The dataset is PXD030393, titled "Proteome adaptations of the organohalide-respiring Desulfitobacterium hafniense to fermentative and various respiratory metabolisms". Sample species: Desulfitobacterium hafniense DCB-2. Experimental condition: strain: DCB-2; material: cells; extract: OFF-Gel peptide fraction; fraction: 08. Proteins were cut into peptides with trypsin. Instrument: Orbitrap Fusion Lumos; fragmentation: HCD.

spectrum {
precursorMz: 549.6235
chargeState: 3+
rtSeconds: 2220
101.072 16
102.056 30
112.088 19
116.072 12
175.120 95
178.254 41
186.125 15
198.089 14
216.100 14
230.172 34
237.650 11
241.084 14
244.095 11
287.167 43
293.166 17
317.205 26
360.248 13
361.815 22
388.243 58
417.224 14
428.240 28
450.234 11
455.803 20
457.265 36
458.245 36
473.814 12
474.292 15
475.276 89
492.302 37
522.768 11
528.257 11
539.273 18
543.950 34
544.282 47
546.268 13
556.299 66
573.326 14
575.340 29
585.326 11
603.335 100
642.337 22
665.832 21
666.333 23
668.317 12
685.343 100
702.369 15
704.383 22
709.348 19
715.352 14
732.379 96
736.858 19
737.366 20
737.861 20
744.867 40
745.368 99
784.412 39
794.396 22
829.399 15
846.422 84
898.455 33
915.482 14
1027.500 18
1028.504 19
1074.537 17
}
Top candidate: [TMT6plex]-SASQENVEQNRR
Assignment confidence: 0.99
Monoisotopic mass: 1645.8335 Da | Precursor error: +9.2 ppm | Explained intensity: 72% | From protein: Aminotransferase class I and II (Dhaf_3098, B8G060) | Neutral mass: 1645.849 Da | Peptide ends: one end was not made by the enzyme | Order taken from the database: Q9-R11
Marked peaks:
y(1) +R 175.12
y(4) +QNR 573.33
y(4)²⁺ 287.17
y(5) +E 702.37
y(7) +NV 915.48
y(7)²⁺ 458.25
y(8)²⁺ +E 522.77
y(11)²⁺ +ASQ 665.83
b(1) +[TMT6plex]-S 317.21
b(2) +A 388.24
b(3) +S 475.28
b(4) +Q 603.34
b(5) +E 732.38
b(6) +N 846.42
b(8) +VE 1074.54
y(3)-NH3 428.24
y(4)-NH3 556.30
y(5)-NH3 685.34
y(6)-NH3 784.41
y(7)-NH3 898.46
y(8)-NH3 1027.50
b(3)-H2O 457.27
b(4)-H2O 585.33
b(5)-NH3 715.35
b(6)-NH3 829.40
a(2) 360.25
a(4) 575.34
a(5) 704.38
prec-NH3³⁺ 543.95
SQ-H2O internal 198.09
SQ internal 216.10
EN internal 244.10
EQNR internal 528.26
immonium Q 101.07
immonium E 102.06
immonium R-NH3 112.09
tag ion 230.17
prec-NH3³⁺ iso1 544.28
y(11)²⁺ iso1 666.33
y(8)-NH3 iso1 1028.50